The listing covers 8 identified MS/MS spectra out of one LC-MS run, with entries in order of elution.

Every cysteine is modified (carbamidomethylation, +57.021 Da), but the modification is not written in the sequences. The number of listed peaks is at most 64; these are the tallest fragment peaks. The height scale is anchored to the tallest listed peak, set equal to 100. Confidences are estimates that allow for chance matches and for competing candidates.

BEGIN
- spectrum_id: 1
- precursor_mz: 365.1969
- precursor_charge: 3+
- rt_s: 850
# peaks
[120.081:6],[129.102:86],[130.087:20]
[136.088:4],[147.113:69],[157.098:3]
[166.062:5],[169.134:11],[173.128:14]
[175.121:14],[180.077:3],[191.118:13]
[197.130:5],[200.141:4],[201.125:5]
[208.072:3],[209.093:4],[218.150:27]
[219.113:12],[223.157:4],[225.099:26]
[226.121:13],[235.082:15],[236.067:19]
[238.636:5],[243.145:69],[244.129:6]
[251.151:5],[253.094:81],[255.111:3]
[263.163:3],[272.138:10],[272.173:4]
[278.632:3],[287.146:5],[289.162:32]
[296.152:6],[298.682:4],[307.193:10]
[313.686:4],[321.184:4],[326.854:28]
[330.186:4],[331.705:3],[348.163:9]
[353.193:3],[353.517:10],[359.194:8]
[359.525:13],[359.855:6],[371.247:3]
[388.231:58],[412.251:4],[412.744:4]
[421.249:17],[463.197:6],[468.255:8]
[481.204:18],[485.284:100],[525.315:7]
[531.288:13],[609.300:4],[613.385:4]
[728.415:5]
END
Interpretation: DHLDKPVNR
Confidence: 0.99
PTMs: none | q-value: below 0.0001 | Order not shown by the fragments: L3-D4
Peak labels:
ion	m/z
y1	175.121
y2	289.162
y3	388.231
y4	485.284
y4++	243.145
y5	613.385
y5++	307.193
y7++	421.249
y8+++	326.854
b2	253.094
b4	481.204
b5	609.300
y2-NH3	272.138
y4-NH3	468.255
y5-NH3++	298.682
b2-H2O	235.082
b4-H2O	463.197
b5-H2O++	296.152
a2	225.099
precursor-H2O+++	359.194
precursor-NH3+++	359.525
internal PV-CO	169.134
internal PV	197.130
internal HL-CO	223.157
internal DK	244.129
internal HL	251.151

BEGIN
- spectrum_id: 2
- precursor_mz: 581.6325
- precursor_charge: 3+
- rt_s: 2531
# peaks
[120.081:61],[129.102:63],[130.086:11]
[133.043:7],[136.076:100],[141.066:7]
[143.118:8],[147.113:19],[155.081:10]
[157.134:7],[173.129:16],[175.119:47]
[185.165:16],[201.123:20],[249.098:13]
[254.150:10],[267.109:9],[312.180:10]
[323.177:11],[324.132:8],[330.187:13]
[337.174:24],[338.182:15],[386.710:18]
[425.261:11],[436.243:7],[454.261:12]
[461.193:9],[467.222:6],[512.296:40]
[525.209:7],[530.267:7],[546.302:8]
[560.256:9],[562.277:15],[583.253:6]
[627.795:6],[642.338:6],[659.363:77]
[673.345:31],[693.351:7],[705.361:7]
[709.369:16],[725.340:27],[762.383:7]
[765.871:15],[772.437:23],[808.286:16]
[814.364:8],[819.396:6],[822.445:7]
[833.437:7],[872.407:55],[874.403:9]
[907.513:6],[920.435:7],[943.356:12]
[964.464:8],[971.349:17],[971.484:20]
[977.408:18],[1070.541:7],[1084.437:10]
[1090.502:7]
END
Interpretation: VLHGEHVVFYCLNR
Confidence: 0.99
PTMs: only the fixed ones | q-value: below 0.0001 | Order not shown by the fragments: V1-L2, H3-H6, C11-N13
Peak labels:
ion	m/z
y1	175.119
y4	562.277
y5	725.340
y6	872.407
y7	971.484
y8	1070.541
y12++	765.871
b6	673.345
b6++	337.174
b7++	386.710
b8++	436.243
a2	185.165
internal EH-H2O	249.098
internal EH	267.109
internal HGE	324.132
internal HGEH	461.193
imm(F)	120.081
imm(C(cam))	133.043
imm(Y)	136.076

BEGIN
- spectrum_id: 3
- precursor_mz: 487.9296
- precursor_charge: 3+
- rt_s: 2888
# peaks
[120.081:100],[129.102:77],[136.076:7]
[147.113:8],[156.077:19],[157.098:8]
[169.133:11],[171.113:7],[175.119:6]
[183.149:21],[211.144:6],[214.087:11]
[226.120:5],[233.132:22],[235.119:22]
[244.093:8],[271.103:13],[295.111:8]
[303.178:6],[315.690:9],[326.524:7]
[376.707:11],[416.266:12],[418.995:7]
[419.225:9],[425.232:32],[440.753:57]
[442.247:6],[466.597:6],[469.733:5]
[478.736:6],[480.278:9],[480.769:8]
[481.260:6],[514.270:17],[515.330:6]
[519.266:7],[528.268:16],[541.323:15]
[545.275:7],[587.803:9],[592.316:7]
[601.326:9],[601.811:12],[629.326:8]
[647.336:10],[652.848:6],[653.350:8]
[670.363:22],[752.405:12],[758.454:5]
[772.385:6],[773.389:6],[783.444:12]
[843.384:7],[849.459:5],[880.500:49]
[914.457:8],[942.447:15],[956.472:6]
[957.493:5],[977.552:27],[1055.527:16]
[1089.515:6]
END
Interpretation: M(ox)LESNIDKVLAGR
Confidence: 0.90
PTMs: oxidation on M1 | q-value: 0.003 | Order not shown by the fragments: M1-L2, E3-I6, D7-K8, A11-G12
Peak labels:
ion	m/z
y1	175.119
y3	303.178
y4	416.266
y5	515.330
y7	758.454
y11++	601.326
a2	233.132
precursor-CH4SO+++	466.597

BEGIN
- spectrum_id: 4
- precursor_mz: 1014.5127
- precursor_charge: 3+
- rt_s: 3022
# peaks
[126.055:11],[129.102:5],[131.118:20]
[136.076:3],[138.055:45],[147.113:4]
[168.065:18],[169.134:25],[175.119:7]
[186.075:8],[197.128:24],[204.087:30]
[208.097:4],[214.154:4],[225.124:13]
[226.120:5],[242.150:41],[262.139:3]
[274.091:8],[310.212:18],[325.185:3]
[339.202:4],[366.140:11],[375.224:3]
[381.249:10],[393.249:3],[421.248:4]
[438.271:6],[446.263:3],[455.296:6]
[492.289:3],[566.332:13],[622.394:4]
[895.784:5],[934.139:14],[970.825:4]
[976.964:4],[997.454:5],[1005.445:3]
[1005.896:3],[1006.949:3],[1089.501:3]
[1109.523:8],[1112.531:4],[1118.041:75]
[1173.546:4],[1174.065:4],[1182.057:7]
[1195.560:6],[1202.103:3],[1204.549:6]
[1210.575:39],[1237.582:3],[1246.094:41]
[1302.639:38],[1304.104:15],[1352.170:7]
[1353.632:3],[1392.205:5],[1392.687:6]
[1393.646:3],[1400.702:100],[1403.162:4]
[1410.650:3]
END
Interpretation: IQPVLAGQPGQSGRLEQSPQMTYTNANR
Confidence: 0.90
PTMs: none | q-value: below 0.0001 | Order not shown by the fragments: I1-Q2, P9-Q11, S12-E16, Q17-S18, P19-N27
Peak labels:
ion	m/z
y1	175.119
y10	1195.560
y12	1410.650
y17++	976.964
y20++	1118.041
y21++	1182.057
y22++	1210.575
y23++	1246.094
y24++	1302.639
y25++	1352.170
y26++	1400.702
y26+++	934.139
b2	242.150
b3	339.202
b4	438.271
b6	622.394
y20-NH3++	1109.523
y21-NH3++	1173.546
y23-NH3++	1237.582
y26-NH3++	1392.205
b2-NH3	225.124
b4-NH3	421.248
a2	214.154
internal PV-CO	169.134
internal PV	197.128
internal QP	226.120
internal PVL	310.212
internal QPV	325.185
internal PVLA	381.249
internal PVLAGQ	566.332
imm(Y)	136.076

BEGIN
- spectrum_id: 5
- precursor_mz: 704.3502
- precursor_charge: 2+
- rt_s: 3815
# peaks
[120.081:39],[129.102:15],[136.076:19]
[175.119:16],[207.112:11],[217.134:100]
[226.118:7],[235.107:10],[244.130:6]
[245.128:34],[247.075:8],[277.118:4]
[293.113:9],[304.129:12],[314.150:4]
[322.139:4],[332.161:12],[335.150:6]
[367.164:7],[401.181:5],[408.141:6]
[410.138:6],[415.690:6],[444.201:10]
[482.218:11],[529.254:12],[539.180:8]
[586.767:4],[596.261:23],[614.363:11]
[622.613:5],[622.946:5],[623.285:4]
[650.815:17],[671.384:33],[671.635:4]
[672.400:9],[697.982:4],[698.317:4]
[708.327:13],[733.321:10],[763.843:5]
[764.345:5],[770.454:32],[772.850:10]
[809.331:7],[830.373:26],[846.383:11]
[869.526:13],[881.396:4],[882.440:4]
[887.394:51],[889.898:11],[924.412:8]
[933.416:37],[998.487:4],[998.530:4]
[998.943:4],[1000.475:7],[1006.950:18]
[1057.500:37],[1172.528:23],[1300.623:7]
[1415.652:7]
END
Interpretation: MDYEVVGPAALSR
Confidence: 0.99
PTMs: none | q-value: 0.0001 | Order not shown by the fragments: M1-D2, P8-S12
Peak labels:
ion	m/z
y1	175.119
y6	614.363
y7	671.384
y8	770.454
y9	869.526
b2	247.075
b3	410.138
b4	539.180
internal GPA	226.118
internal DYE	408.141
imm(Y)	136.076

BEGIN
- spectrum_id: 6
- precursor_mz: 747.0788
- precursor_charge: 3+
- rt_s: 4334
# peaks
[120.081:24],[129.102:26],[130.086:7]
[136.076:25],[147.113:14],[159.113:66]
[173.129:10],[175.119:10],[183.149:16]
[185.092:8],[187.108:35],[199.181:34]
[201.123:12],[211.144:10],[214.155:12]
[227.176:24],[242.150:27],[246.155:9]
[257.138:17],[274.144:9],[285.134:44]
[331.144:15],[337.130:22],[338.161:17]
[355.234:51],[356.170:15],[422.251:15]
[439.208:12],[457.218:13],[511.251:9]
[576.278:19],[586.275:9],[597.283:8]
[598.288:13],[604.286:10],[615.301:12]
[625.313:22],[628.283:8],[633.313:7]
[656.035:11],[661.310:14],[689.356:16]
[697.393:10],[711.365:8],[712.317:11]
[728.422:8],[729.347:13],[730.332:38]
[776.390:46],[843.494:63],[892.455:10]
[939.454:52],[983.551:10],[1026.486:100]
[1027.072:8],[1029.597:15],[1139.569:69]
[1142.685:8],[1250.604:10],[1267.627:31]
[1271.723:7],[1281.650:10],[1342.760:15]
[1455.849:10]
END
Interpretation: SVSPEANVIAELSVPGKSDIVK
Confidence: 0.90
PTMs: none | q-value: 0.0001 | Order not shown by the fragments: S1-V2, P4-V8, S13-V14, P15-V21
Peak labels:
ion	m/z
y1	147.113
y8	843.494
y8++	422.251
y10	1029.597
y11	1142.685
y12	1271.723
y13	1342.760
y14	1455.849
y14++	728.422
y19++	983.551
y19+++	656.035
y20++	1027.072
b2	187.108
b3	274.144
y1-H2O	129.102
y1-NH3	130.086
a2	159.113
internal PEANV	511.251
Probable co-eluting peptide: ILQLSYSLNSEAR, charge 2, m/z 747.40; its peaks: y1 175.119, b2 227.176, y2 246.155, b3 355.234, y5 576.278, y6 689.356, y7 776.390, y8 939.454, y9 1026.486, y10 1139.569, y11 1267.627

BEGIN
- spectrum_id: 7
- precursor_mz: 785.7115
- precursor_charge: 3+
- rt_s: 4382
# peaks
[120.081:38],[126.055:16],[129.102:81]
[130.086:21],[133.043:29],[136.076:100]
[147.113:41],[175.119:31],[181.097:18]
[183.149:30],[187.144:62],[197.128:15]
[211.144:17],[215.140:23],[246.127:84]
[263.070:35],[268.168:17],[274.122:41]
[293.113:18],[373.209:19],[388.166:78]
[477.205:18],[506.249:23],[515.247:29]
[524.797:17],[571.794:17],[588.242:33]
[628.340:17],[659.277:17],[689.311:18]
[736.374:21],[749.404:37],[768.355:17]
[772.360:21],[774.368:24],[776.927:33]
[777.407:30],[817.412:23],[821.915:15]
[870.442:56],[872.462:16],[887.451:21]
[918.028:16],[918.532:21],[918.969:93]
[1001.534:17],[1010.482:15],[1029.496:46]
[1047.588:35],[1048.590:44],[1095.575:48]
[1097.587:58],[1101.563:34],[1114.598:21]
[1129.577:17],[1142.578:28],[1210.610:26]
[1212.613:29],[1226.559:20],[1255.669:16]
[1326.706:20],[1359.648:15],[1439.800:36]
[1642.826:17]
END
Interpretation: CLNMPPPVVMDPTKELCPEK
Confidence: 0.90
PTMs: only the fixed ones | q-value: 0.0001 | Order not shown by the fragments: C1-L2, P7-D11, P12-C17, P18-E19
Peak labels:
ion	m/z
y1	147.113
y3	373.209
y9	1101.563
y14	1642.826
y14++	821.915
y15++	870.442
y16++	918.969
b2	274.122
b3	388.166
y1-H2O	129.102
y1-NH3	130.086
a1	133.043
a2	246.127

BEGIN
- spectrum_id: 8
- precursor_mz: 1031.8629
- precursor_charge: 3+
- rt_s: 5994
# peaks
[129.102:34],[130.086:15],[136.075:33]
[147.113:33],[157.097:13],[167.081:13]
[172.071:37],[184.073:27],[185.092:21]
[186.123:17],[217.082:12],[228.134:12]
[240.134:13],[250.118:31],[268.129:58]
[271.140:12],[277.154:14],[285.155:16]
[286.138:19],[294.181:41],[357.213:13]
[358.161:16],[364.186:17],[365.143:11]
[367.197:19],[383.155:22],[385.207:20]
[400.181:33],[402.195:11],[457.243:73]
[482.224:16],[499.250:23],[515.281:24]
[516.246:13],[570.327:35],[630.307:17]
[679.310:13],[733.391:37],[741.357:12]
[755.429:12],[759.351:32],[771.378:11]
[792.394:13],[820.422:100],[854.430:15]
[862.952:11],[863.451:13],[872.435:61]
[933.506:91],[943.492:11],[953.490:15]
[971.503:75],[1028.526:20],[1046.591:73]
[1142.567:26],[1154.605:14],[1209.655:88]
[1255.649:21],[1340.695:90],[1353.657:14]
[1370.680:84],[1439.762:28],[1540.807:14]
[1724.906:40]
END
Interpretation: TNGKIDELVGNLDPSTVMYLISYIYFK
Confidence: 0.99
PTMs: none | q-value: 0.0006 | Order not shown by the fragments: T1-D13, P14-S15
Peak labels:
ion	m/z
y1	147.113
y2	294.181
y3	457.243
y4	570.327
y5	733.391
y5++	367.197
y6	820.422
y7	933.506
y8	1046.591
y9	1209.655
y10	1340.695
y11	1439.762
y12	1540.807
y14	1724.906
y14++	862.952
y1-H2O	129.102
y1-NH3	130.086
y2-NH3	277.154
y8-NH3++	515.281
b8-NH3	854.430
b9-NH3	953.490
internal VG	157.097
internal PS-H2O	167.081
internal NG	172.071
internal PS	185.092
internal GK	186.123
internal NL	228.134
internal PST-H2O	268.129
internal VGN	271.140
internal GNL	285.155
internal PST	286.138
internal KID	357.213
internal IDE	358.161
internal ISY	364.186
internal PSTV	385.207
internal GNLD	400.181
internal PSTVM	516.246
internal PSTVMY	679.310
imm(Y)	136.075
y14++ isotope	863.451

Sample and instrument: Organism: Dicentrarchus labrax. The study characterises the serum proteome of European sea bass by shotgun proteomics and compares serum from fish vaccinated against red-spotted grouper nervous necrosis nodavirus (RGNNV) with serum from unvaccinated fish. Recorded for this sample: material: blood serum. Digestion protease: trypsin. Instrument for these spectra: Orbitrap Exploris 480.